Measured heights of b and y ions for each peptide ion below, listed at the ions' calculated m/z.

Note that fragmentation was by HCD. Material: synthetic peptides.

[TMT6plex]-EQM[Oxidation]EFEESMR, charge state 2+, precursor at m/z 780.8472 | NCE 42
175.12; 999 y1
306.16; 180 y2
359.21; 819 b1
393.19; 500 y3
487.27; 589 b2
522.23; 370 y4
634.31; 60 b3
651.28; 80 y5
763.35; 110 b4
798.35; 250 y6
910.42; 50 b5
927.39; 140 y7
1039.46; 40 b6

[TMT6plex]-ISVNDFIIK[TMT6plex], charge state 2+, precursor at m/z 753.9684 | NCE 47
343.25; 699 b1
376.28; 659 y1
430.29; 719 b2
489.36; 400 y2
529.35; 180 b3
602.44; 110 y3
643.40; 150 b4
749.51; 110 y4
758.42; 999 b5
864.54; 20 y5
905.49; 190 b6
978.58; 20 y6
1018.58; 40 b7

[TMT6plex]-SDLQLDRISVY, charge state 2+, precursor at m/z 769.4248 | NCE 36
182.08; 90 y1
281.15; 80 y2
317.20; 140 b1
432.23; 999 b2
529.30; 539 b7++
545.31; 360 b3
585.84; 90 b8++
629.35; 440 b9++
637.37; 949 y5
673.37; 819 b4
678.89; 300 b10++
752.39; 100 y6
786.46; 290 b5
865.48; 130 y7
901.48; 669 b6
993.54; 140 y8
1057.58; 20 b7
1106.62; 819 y9
1170.67; 20 b8
1221.65; 180 y10
1257.70; 30 b9

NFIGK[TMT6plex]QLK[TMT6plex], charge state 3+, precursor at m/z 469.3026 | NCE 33
262.12; 150 b2
375.20; 80 b3
376.28; 370 y1
487.84; 80 y4++
489.36; 150 y2
516.35; 999 y5++
572.89; 669 y6++
617.42; 120 y3
646.43; 30 y7++

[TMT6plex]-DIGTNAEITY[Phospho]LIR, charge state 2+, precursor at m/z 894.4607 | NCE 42
175.12; 529 y1
288.20; 90 y2
345.20; 999 b1
401.29; 60 y3
458.28; 170 b2
515.30; 150 b3
616.35; 90 b4
644.32; 50 y4
730.39; 250 b5
745.36; 60 y5
801.43; 190 b6
858.45; 110 y6
930.47; 370 b7
987.49; 30 y7
1043.56; 70 b8
1058.53; 50 y8
1144.60; 30 b9
1172.57; 30 y9
1273.62; 30 y10
1330.64; 50 y11
1443.72; 70 y12

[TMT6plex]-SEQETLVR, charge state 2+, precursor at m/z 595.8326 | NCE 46
175.12; 999 y1
274.19; 100 y2
317.20; 210 b1
387.27; 80 y3
446.24; 460 b2
488.32; 250 y4
574.30; 579 b3
617.36; 60 y5
703.35; 959 b4
745.42; 160 y6
804.39; 569 b5
874.46; 70 y7
917.48; 90 b6

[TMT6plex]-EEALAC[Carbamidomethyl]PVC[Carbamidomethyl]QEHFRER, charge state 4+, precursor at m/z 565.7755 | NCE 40
175.12; 280 y1
304.16; 50 y2
359.21; 110 b1
372.70; 50 y5++
437.22; 20 y6++
453.22; 30 y10+++
460.26; 80 y3
488.26; 430 b2
501.25; 30 y7++
559.29; 999 b3
581.26; 240 y8++
607.33; 30 y4
630.80; 180 y9++
672.38; 829 b4
679.33; 749 y10++
743.41; 430 b5
759.34; 110 y11++
794.86; 70 y12++
873.43; 10 y6
903.44; 40 b6
1001.49; 10 y7
1161.52; 30 y8

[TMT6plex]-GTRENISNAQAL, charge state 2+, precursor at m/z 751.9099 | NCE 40
132.10; 270 y1
203.14; 110 y2
388.24; 30 b2
450.76; 50 b6++
494.27; 230 b7++
544.34; 50 b3
551.30; 999 b8++
586.81; 460 b9++
650.84; 549 b10++
673.38; 40 b4
686.36; 60 b11++
787.43; 90 b5
987.54; 100 b7
1101.58; 220 b8
1172.62; 130 b9

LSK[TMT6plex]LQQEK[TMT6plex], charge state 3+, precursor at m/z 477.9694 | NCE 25
201.12; 80 b2
279.69; 80 b3++
317.19; 80 y3++
336.24; 80 b4++
376.28; 440 y1
381.22; 80 y4++
400.27; 260 b5++
437.76; 50 y5++
464.29; 80 b6++
505.32; 579 y2
528.82; 50 b7++
558.38; 549 b3
633.38; 999 y3
659.91; 80 y7++
671.47; 230 b4
761.44; 180 y4
799.52; 120 b5

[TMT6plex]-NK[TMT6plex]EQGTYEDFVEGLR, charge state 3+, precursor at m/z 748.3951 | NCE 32
175.12; 274 y1
344.21; 64 b1
345.22; 403 y3
351.24; 81 b2++
415.76; 306 b3++
474.27; 64 y4
479.79; 274 b4++
508.30; 129 b5++
558.82; 242 b6++
573.34; 48 y5
640.36; 177 b7++
704.88; 210 b8++
720.40; 500 y6
762.39; 999 b9++
830.51; 16 b3
835.43; 129 y7
835.92; 354 b10++
885.46; 177 b11++
949.98; 210 b12++
950.49; 274 y14++
964.47; 113 y8
978.49; 145 b13++
1035.03; 145 b14++
1127.54; 81 y9
1228.58; 32 y10
1285.61; 81 y11
1413.66; 48 y12
1542.71; 16 y13

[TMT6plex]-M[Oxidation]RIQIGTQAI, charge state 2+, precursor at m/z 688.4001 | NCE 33
132.10; 150 y1
203.14; 180 y2
331.20; 70 y3
377.21; 40 b1
444.27; 70 b5++
472.78; 50 b6++
489.27; 20 y5
523.30; 140 b7++
587.33; 999 b8++
602.35; 80 y6
622.85; 939 b9++
646.39; 30 b3
730.41; 20 y7
774.45; 50 b4
887.53; 50 b5
944.55; 40 b6
999.59; 50 y9
1045.60; 50 b7
1173.66; 40 b8

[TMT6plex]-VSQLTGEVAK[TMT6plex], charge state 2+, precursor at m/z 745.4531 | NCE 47
329.24; 999 b1
376.28; 799 y1
416.27; 779 b2
447.31; 539 y2
544.33; 899 b3
546.38; 260 y3
657.41; 330 b4
675.42; 50 y4
732.45; 140 y5
758.46; 110 b5
815.48; 140 b6
833.49; 140 y6
944.53; 200 b7

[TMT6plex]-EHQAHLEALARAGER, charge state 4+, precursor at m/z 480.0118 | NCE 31
175.12; 120 y1
312.67; 400 b3++
348.19; 160 b4++
359.21; 120 b1
408.23; 320 y11+++
416.72; 240 b5++
422.24; 160 y8++
431.91; 80 y12+++
432.22; 120 y4
473.26; 80 b6++
486.76; 519 y9++
496.27; 480 b2
520.28; 80 y14+++
537.78; 80 b7++
543.31; 999 y10++
573.30; 160 b8++
581.64; 80 b14+++
611.84; 719 y11++
624.33; 280 b3
629.84; 40 b9++
647.35; 400 y12++
695.37; 440 b4
711.38; 80 y13++

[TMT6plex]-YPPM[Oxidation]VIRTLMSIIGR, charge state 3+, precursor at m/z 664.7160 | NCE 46
175.12; 559 y1
232.14; 140 y2
345.22; 100 y3
393.23; 999 b1
395.24; 20 y7++
458.31; 60 y4
490.29; 140 b2
523.81; 20 y9++
545.34; 160 y5
551.82; 40 b7++
580.35; 40 y10++
587.34; 30 b3
629.89; 70 y11++
658.88; 30 b9++
676.38; 210 y6
734.37; 50 b4
767.92; 20 b11++
789.47; 150 y7
833.44; 20 b5
890.51; 240 y8